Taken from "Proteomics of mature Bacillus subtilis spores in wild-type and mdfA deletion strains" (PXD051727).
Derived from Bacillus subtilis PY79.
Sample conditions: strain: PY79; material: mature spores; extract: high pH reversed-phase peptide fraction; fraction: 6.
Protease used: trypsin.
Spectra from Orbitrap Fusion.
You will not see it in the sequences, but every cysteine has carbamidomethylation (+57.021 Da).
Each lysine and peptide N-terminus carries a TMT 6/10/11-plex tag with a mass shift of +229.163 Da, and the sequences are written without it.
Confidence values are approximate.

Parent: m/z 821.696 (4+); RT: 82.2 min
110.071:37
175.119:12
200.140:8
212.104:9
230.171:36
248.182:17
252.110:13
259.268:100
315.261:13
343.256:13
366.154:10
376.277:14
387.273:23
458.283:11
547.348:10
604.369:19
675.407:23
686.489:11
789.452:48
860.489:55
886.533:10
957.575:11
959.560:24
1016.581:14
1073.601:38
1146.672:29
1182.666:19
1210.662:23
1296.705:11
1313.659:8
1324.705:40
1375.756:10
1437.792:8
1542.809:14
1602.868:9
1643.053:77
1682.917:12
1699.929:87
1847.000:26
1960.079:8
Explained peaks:
  175.12 y1
  387.27 y3
  1146.67 y8
  1375.76 y10
  1602.87 y12
  1699.93 y13
  1847.00 y14
  1960.08 y15
  343.26 b1
  547.35 b3
  604.37 b4
  675.41 b5
  789.45 b6
  860.49 b7
  959.56 b8
  1016.58 b9
  1073.60 b10
  1210.66 b11
  1324.71 b12
  1437.79 b13
  1682.92 y13-NH3
  315.26 a1
  1182.67 a11
  1296.71 a12
  212.10 internal PN
  252.11 internal HN
  366.15 internal GGHN
  110.07 Imm-H
  230.17 intact tag
What it could be:
* IGFGANAVGGHNLFPNLNDETGKDLVR	99%
Modifications: only the fixed ones
Monoisotopic mass: 3282.7515 Da
Matched intensity: 71%
From protein: Uncharacterized oxidoreductase YccK (yccK, P46905)
Position in protein: 17-43
Organism: Bacillus subtilis
Order taken from the database: G2-F3, N16-L17, N18-D19, E20-D24, L25-V26